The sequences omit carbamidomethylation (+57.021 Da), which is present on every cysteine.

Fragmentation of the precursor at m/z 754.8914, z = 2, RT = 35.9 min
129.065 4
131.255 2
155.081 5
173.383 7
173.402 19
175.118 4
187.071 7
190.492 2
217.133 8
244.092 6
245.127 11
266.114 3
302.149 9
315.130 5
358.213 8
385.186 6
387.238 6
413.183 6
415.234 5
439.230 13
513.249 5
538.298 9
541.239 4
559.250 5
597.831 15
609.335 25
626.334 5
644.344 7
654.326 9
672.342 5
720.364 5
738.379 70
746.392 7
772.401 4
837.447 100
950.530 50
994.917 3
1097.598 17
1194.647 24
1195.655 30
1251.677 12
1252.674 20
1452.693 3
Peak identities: [(175.118, "y1"), (439.230, "y3"), (538.298, "y4"), (609.335, "y5"), (738.379, "y6"), (837.447, "y7"), (950.530, "y8"), (1097.598, "y9"), (1194.647, "y10"), (597.831, "y10^2"), (1251.677, "y11"), (626.334, "y11^2"), (129.065, "b2"), (315.130, "b4"), (559.250, "b6"), (672.342, "b7"), (720.364, "y6-H2O"), (541.239, "b6-H2O"), (654.326, "b7-H2O"), (644.344, "a7"), (155.081, "int. GP"), (187.071, "int. GE"), (217.133, "int. PF-CO"), (244.092, "int. GEG"), (245.127, "int. PF"), (302.149, "int. GPF"), (358.213, "int. PFL"), (415.234, "int. GPFL"), (1195.655, "y10 M+1")]
Interpretation: AGEGPFLVEAVTYR
Probability: 0.99
Modified residues: none; Molecular formula: C69H105N17O21; Theoretical neutral mass: 1507.7671 Da; Intensity explained: 84%; Backbone bonds with an ion: 11 of 13; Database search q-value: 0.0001; Organism: Ferrimicrobium acidiphilum; Order not fixed by the main ion series: A1-G2, T12-Y13

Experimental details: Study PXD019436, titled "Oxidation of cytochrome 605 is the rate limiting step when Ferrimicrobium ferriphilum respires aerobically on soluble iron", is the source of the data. The material is from Ferrimicrobium acidiphilum DSM 19497. Sample conditions: run type: fraction series; strain: DSM 19497; material: cells; fraction: basic reverse phase fraction 10. Peptides were produced with trypsin as the protease. These are HCD spectra acquired on Orbitrap Fusion.